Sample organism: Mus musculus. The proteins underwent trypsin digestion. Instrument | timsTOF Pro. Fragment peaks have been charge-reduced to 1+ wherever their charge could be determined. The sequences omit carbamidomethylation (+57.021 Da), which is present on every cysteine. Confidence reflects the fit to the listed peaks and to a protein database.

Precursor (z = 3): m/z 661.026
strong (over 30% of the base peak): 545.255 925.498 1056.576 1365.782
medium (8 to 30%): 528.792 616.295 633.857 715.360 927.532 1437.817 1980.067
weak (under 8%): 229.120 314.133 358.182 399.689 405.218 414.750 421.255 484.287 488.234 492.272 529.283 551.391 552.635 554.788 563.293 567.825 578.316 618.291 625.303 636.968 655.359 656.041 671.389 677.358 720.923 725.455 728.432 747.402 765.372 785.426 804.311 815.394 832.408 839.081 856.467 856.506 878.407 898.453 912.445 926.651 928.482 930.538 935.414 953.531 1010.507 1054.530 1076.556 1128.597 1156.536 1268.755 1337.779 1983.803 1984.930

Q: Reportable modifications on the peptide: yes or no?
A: No, none.

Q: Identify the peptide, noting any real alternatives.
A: KIPIVSSMAEPLVAGPDEK
Match confidence: 0.99

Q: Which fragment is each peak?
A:
358.182  y7++
488.234  y4+
528.792  b10++
545.255  y5+
551.391  b5+
563.293  y11++
616.295  y6+
633.857  b12++
655.359  p-NH3+++
715.360  y7+
725.455  b7+
765.372  y15++
925.498  y9+
927.532  b9+
1054.530  y10+
1056.576  b10+
1337.779  a13+
1365.782  b13+

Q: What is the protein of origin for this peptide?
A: Na(+)/H(+) exchange regulatory cofactor NHE-RF3 (Pdzk1, Q9JIL4), residues 467 to 485.

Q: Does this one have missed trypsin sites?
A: 1 missed, following K1.

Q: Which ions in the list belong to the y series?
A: y4, y5, y6, y7, y9, y10, y11 and y15.

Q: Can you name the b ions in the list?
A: b5, b7, b9, b10, b12 and b13.